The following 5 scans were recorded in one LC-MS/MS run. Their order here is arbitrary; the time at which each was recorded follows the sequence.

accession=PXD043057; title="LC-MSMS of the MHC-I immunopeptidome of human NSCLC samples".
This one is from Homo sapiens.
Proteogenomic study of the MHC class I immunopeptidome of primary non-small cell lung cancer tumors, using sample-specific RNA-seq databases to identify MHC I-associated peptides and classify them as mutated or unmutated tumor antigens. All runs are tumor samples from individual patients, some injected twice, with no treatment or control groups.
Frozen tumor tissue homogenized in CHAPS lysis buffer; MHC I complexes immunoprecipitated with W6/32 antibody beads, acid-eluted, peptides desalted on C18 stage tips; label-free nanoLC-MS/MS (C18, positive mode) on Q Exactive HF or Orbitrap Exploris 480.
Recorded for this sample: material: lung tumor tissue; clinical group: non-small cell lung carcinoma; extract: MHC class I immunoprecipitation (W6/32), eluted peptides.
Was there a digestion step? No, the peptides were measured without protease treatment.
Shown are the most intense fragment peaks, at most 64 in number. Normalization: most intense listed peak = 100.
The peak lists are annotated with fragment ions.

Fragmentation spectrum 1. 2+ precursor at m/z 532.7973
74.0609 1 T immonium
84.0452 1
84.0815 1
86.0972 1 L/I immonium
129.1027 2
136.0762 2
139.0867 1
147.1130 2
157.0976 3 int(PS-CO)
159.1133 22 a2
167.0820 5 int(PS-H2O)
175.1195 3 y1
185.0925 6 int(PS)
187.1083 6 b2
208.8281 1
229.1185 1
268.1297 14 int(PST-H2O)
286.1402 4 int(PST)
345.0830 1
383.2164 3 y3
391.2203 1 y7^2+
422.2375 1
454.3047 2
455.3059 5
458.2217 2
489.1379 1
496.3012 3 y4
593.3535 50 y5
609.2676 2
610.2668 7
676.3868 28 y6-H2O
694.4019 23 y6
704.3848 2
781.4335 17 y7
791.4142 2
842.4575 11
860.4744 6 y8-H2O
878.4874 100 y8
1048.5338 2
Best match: SVPSTPIAHR
Reliability: 99%
tR = 27.9 min

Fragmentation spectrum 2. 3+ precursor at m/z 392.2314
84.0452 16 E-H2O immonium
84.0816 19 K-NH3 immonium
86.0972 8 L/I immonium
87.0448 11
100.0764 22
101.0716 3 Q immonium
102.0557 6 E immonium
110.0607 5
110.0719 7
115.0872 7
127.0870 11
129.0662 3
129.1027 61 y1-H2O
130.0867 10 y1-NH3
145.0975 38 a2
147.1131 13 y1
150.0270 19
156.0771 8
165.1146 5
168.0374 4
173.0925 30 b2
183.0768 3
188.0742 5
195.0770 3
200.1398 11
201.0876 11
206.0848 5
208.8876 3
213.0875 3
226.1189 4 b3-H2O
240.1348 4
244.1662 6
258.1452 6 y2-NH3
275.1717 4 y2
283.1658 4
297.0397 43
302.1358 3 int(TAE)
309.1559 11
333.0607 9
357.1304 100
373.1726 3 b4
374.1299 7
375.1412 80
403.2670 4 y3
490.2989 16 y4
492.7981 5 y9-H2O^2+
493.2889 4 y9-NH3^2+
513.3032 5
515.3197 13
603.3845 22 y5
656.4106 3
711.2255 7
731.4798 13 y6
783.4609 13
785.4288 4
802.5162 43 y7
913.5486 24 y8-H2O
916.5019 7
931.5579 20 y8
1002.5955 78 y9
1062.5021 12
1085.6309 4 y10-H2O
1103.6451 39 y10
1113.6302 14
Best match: ATAEAKISKQK
Reliability: 99%
tR = 10.7 min

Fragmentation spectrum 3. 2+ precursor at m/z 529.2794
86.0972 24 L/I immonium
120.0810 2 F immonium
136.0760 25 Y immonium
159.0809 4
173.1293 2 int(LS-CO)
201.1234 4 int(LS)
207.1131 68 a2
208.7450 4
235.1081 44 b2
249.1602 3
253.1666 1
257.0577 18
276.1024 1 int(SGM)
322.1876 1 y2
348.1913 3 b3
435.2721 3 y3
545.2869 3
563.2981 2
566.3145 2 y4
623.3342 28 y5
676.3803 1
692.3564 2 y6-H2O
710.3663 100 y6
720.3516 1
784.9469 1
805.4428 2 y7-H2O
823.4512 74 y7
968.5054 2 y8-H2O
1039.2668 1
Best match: AYLSGMLRF
Reliability: 99%
tR = 99.7 min

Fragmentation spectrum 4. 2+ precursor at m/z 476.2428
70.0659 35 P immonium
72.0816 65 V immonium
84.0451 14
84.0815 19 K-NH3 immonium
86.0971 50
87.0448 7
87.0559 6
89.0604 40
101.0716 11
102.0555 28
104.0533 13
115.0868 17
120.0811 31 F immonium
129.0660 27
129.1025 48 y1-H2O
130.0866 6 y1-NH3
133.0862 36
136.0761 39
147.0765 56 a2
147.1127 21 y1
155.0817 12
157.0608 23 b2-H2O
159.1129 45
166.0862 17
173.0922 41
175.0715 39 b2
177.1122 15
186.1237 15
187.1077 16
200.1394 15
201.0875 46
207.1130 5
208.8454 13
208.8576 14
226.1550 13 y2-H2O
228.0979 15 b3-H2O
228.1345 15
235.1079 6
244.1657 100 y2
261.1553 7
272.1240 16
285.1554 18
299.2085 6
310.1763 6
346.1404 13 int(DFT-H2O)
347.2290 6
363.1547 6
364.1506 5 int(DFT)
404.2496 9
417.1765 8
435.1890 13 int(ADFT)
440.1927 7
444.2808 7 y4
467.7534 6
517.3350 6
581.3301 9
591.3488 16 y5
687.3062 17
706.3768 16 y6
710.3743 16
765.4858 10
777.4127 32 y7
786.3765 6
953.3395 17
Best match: SSADFTVPK
Reliability: 99%
tR = 46.5 min

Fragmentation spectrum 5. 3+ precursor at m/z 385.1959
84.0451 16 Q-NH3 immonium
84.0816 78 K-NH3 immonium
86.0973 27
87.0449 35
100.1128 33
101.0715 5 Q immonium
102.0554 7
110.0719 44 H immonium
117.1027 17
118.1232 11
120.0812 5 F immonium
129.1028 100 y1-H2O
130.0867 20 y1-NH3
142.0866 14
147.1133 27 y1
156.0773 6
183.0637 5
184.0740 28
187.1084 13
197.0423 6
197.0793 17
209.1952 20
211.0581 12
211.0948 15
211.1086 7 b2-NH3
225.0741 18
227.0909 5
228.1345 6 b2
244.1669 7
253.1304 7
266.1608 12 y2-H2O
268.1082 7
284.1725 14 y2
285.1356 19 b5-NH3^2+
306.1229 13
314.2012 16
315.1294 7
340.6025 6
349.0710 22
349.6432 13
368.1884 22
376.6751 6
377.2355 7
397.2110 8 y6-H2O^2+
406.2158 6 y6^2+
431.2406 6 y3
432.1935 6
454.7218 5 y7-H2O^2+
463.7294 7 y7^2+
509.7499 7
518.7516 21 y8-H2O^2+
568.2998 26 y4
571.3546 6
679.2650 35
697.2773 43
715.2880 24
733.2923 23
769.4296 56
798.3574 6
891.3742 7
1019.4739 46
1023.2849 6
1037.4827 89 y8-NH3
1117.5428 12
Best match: VQDDKHFHK
Reliability: 99%
tR = 9.9 min